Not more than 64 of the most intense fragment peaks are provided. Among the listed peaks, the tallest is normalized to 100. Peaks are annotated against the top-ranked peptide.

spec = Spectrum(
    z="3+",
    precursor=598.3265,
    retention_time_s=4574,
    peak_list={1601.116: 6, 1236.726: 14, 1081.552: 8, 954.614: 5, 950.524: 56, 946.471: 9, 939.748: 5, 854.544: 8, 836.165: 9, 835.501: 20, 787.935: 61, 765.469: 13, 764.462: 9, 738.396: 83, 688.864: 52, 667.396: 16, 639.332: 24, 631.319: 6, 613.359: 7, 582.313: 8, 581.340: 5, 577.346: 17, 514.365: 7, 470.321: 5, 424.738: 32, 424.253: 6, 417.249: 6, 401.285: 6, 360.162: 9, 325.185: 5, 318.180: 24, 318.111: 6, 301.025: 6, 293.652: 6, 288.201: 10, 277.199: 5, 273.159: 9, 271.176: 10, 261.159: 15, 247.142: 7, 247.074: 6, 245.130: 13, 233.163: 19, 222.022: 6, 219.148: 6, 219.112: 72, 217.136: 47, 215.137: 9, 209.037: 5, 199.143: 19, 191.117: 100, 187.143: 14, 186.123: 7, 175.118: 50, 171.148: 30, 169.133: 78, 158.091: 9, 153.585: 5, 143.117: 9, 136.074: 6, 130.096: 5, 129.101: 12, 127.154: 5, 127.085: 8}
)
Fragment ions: 175.12: y1, 288.20: y2, 577.35: y5, 424.74: y7++, 582.31: y10++, 639.33: y11++, 688.86: y12++, 738.40: y13++, 787.94: y14++, 219.11: b2, 318.18: b3, 417.25: b4, 158.09: y1-NH3, 271.18: y2-NH3, 946.47: y8-NH3, 191.12: a2, 171.15: int. VV-CO, 199.14: int. VV, 219.15: int. FV-CO, 247.14: int. FV
Best candidate: AFVVVNSIDRDAFALR, probability 99%
Elemental formula: C81H129N23O23; Mass error: -3.1 ppm; Organism: Nitrospira moscoviensis
Looks chimeric with: LMDASYLILR, charge 2, m/z 597.83; its peaks: 245.13: b2, 401.29: y3, 514.37: y4, 764.46: y6, 835.50: y7, 950.52: y8

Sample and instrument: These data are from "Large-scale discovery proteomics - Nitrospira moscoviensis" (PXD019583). Sample species: Nitrospira moscoviensis. Experimental condition: run type: fraction series; strain: M-1; genome: NZ_CP011801.1; material: cells; medium: NOB mineral salts medium with nitrite; setting: membrane bioreactor, steady state; extract: soluble protein fraction, high pH reversed-phase fractionated; fraction: high pH fraction 7. Proteins were digested with trypsin. What were the spectra measured on? Q Exactive.